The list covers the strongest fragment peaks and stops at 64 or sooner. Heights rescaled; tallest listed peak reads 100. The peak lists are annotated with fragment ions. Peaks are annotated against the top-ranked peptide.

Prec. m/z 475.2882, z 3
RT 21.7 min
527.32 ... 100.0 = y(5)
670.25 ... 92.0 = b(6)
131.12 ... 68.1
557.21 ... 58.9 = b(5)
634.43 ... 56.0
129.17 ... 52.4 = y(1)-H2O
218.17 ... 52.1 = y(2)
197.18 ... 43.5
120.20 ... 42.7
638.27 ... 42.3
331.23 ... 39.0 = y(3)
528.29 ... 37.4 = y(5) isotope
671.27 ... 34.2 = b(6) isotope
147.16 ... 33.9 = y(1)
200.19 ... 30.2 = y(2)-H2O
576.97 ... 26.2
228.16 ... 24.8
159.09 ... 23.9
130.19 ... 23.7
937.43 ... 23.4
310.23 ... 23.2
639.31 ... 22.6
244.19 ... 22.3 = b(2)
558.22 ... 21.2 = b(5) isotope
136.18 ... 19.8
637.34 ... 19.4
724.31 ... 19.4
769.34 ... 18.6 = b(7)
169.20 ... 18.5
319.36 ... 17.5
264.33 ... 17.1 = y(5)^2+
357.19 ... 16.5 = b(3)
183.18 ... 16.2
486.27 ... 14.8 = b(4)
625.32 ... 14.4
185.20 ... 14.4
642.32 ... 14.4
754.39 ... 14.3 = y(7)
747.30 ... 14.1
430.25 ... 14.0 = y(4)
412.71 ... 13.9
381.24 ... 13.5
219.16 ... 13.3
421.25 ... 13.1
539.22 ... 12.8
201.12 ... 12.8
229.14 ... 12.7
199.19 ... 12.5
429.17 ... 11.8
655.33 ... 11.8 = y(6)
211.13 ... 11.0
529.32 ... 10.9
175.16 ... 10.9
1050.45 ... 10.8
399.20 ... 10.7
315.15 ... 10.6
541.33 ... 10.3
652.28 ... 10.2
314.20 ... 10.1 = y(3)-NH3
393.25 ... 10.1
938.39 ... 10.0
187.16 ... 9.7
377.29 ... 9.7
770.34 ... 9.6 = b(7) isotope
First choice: KDLEAIVQPVIAK
ID confidence: 99%
Modified residues: none; Theoretical neutral mass: 1422.8446 Da; Mass error: -1.3 ppm; Share of listed intensity explained: 46%; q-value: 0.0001; Protein: Endoplasmic reticulum chaperone BiP (Hsc70-3, P29844); Protein positions: 621-633; Species: Drosophila melanogaster; Precursor neutral mass: 1422.843 Da

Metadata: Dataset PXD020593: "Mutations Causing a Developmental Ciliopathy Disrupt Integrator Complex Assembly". The study's record names Drosophila melanogaster and Homo sapiens. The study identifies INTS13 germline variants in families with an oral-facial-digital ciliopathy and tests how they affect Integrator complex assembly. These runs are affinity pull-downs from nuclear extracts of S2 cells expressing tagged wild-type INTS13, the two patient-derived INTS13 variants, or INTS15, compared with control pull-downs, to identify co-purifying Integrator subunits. Conditions of this sample: strain: S2. Cleaved with trypsin. Instrument: Orbitrap Fusion. Fragment tolerance: 0.5 m/z.